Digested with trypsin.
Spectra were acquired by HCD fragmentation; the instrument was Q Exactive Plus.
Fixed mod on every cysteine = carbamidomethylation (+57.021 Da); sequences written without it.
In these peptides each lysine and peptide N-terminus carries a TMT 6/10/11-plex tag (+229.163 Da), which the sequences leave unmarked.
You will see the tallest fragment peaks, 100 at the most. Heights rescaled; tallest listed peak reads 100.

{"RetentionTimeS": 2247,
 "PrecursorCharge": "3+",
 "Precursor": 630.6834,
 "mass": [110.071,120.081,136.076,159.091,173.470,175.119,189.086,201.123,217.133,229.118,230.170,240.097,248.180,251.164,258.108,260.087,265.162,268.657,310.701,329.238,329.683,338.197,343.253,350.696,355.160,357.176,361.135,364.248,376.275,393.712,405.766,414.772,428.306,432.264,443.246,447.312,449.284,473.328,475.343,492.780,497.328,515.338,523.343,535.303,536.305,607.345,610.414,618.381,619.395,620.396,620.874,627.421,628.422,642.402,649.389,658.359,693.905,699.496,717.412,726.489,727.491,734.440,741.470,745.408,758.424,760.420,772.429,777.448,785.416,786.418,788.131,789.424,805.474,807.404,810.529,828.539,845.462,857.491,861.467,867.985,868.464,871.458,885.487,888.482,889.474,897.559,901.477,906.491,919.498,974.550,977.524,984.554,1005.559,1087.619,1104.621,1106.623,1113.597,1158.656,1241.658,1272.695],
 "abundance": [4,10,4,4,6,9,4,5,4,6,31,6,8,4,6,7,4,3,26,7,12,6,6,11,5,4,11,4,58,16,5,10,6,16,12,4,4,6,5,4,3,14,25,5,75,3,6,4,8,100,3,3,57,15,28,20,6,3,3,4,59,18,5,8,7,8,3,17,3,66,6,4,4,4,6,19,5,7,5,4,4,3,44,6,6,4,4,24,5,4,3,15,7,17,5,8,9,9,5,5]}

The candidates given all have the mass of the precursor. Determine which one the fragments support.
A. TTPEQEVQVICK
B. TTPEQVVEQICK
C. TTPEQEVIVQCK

TTPEQVVEQICK, labeled B. Matching b and y ions: 9 for A, 15 for B and 7 for C.

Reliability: high, 99%
Assignments: 230.170 -> whole tag, 268.657 -> y2(2+), 355.160 -> internal PEQ, 357.176 -> internal EQV, 376.275 -> y1, 432.264 -> b2, 536.305 -> y2, 649.389 -> y3, 658.359 -> b4, 758.424 -> a5, 760.420 -> y4-NH3, 777.448 -> y4, 786.418 -> b5, 857.491 -> a6, 868.464 -> b6-NH3, 885.487 -> b6, 888.482 -> y5-H2O, 906.491 -> y5, 984.554 -> b7, 1005.559 -> y6, 1104.621 -> y7, 1113.597 -> b8, 1241.658 -> b9
Looks chimeric with: VVSLVTSGDANPFK/3 at m/z 631.37, with 428.306 -> b2, 515.338 -> b3, 523.343 -> y2, 620.396 -> y3, 628.422 -> b4, 727.491 -> b5, 734.440 -> y4, 805.474 -> y5, 828.539 -> b6, 977.524 -> y7, 1087.619 -> b9, 1158.656 -> b10, 1272.695 -> b11